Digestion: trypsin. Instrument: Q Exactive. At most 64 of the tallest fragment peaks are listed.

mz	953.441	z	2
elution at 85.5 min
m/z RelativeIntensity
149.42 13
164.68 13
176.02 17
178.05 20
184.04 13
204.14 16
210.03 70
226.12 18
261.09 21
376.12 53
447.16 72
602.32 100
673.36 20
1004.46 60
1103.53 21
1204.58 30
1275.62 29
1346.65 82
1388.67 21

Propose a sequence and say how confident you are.
MEDAIAATVDDTAPETAGK
Estimated confidence: very strong

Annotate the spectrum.
204.14 is y2 +GK, 602.32 is y6, 673.36 is y7 +A, 1004.46 is y10 +DDT, 1103.53 is y11 +V, 1204.58 is y12 +T, 1275.62 is y13 +A, 1346.65 is y14 +A, 261.09 is b2 +ME, 376.12 is b3 +D, 447.16 is b4 +A

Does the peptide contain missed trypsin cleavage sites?
The peptide contains none.